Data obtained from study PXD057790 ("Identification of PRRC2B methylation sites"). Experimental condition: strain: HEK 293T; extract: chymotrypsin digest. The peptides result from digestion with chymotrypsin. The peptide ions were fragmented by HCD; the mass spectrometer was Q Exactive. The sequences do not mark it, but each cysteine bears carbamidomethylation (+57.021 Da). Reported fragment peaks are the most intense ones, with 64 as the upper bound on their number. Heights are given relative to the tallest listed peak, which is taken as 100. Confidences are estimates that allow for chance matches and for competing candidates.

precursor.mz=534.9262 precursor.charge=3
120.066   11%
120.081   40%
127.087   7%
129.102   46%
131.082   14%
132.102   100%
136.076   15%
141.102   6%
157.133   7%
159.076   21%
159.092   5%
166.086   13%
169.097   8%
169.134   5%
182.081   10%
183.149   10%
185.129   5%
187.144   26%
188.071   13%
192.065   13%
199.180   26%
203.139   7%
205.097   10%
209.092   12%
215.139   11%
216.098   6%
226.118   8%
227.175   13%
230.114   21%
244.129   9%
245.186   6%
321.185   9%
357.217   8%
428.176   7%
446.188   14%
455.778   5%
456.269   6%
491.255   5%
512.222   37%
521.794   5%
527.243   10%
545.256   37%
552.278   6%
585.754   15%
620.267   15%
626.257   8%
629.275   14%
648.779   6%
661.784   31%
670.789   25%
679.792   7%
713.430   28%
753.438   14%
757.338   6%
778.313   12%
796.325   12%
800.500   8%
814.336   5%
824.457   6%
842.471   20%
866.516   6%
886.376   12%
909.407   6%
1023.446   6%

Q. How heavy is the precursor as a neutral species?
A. Result 1601.757 Da; calc: (m/z − 1.00728) × 3.

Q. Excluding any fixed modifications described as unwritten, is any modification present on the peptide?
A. Nope.

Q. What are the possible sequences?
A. DSDKVPDEHFSTLL
Reliability: 99%
Could also be: none in contention

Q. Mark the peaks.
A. imm F 120.081 | y1 132.102 | y2-H2O 227.175 | y2 245.186 | b4-H2O 428.176 | b4 446.188 | b9(2+) 512.222 | b5-H2O 527.243 | b5 545.256 | b10(2+) 585.754 | b11-H2O(2+) 620.267 | internal PDEHF 626.257 | b11(2+) 629.275 | b12-H2O(2+) 670.789 | b12(2+) 679.792 | b7 757.338 | b8 886.376 | b9 1023.446

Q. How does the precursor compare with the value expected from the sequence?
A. Expected m/z 534.9264; deviation -0.3 ppm.

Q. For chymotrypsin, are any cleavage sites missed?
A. The sequence shows 2: after F10 and L13.